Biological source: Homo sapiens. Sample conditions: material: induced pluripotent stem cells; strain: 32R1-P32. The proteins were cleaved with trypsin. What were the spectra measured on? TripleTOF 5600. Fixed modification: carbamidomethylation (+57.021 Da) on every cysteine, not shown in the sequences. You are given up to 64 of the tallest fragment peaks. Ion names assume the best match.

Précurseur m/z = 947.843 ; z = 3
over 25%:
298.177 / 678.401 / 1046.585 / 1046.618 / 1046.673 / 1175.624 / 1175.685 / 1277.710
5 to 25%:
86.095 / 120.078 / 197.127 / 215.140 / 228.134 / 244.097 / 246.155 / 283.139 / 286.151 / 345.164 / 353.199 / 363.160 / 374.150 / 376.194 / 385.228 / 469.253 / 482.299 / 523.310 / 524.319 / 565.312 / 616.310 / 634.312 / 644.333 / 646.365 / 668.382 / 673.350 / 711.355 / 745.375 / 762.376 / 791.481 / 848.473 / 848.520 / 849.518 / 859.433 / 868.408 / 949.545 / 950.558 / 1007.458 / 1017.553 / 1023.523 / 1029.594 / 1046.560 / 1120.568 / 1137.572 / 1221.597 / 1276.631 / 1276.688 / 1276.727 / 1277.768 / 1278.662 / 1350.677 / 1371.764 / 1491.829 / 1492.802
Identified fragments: 246.16 = y2, 565.31 = y5, 678.40 = y6, 791.48 = y7, 949.55 = y9, 1046.59 = y10, 1175.62 = y11, 1276.69 = y12, 363.16 = b3, 634.31 = b6, 762.38 = b7, 1137.57 = b10, 286.15 = y3-17, 1371.76 = y13-18, 616.31 = b6-18, 1007.46 = b9-17, 1221.60 = b11-17, 228.13 = int(VGA), 482.30 = int(PTGLL), 86.10 = imm. L/I, 120.08 = imm. F
Best hit: FSQTGIQDFLTLTLTEPTGLLYVGAR (prob. 90%)
Modified residues: none
Formula: C130H205N31O40
Calculated monoisotopic mass: 2840.4960 Da
Bonds covered: 12 of 25
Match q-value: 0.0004
Protein: Semaphorin-4C (SEMA4C, Q9C0C4)
Protein positions: 45-70